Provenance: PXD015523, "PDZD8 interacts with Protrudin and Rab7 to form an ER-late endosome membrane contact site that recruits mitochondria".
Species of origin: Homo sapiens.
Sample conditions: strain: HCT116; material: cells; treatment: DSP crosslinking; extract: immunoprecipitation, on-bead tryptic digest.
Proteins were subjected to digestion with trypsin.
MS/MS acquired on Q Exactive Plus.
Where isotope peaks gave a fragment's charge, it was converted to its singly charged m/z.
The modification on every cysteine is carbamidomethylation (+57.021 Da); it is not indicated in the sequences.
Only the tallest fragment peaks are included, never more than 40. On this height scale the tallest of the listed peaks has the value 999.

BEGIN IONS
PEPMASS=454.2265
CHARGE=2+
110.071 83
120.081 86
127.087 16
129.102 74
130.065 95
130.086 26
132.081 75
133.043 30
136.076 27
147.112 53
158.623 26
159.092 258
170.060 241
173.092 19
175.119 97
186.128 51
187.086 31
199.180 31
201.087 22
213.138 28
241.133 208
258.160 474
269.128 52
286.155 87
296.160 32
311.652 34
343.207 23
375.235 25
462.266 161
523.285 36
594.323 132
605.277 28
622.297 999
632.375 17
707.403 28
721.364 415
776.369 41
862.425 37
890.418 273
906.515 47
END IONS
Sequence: WVCSSLR [0.99]
Molecular formula: C39H62N12O11S; Theoretical neutral mass: 906.4382 Da; Precursor mass error: +0.3 ppm; Share of listed intensity explained: 58%; Bond coverage: 5 of 6; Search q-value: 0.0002; From protein: Fatty acid synthase (FASN, P49327); Residues: 1546-1552
Ions assigned: 133.043 (imm. C(cam)), 159.092 (imm. W), 175.119 (y1), 258.160 (a2), 286.155 (b2), 311.652 (y5++), 375.235 (y3), 462.266 (y4), 605.277 (y5-NH3), 622.297 (y5), 721.364 (y6)